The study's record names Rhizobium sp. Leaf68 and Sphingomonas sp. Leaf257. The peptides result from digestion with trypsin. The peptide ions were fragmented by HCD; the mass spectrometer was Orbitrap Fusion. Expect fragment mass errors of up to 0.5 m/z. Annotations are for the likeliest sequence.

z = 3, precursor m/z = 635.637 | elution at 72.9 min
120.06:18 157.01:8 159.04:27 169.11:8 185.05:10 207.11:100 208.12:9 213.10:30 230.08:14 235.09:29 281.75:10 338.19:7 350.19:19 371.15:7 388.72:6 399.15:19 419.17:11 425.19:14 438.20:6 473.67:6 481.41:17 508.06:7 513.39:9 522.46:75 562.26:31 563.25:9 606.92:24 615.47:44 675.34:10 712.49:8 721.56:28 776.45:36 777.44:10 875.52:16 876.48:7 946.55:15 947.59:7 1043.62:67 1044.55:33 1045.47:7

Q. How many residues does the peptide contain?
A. Peptide length = 16 residues.

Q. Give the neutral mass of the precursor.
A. Mass (neutral) 1903.889 Da, computed as (m/z − 1.00728) × 3.

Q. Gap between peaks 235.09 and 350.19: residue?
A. Subtraction gives 115.10, which matches the residue mass of aspartate (D) (115.03).

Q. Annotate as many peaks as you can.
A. 338.19 is y2, 425.19 is y3, 213.10 is y3^2, 562.26 is y4, 281.75 is y4^2, 675.34 is y5, 776.45 is y6, 388.72 is y6^2, 875.52 is y7, 438.20 is y7^2, 946.55 is y8, 473.67 is y8^2, 1043.62 is y9, 522.46 is y9^2, 615.47 is y10^2, 721.56 is y12^2, 481.41 is y12^3, 235.09 is b2, 350.19 is b3, 712.49 is y12-H2O^2, 207.11 is a2, 513.39 is y9-H2O^2 or y13-H2O^3, 120.06 is imm(F), 159.04 is imm(W), 563.25 is y4 M+1, 777.44 is y6 M+1, 876.48 is y7 M+1, 947.59 is y8 M+1, 1044.55 is y9 M+1

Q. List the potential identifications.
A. SFDNPDWPAVTIHSYR (prob. 99%)

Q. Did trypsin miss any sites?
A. No missed cleavages.

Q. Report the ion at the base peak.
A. The peak at m/z 207.11 is a2: the first 2 residues (SF), charge 1+, minus CO.

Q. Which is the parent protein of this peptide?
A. Alpha/beta hydrolase (N4G62_12510, A0ABU5LT26, Sphingomonas sanguinis), residues 190 to 205.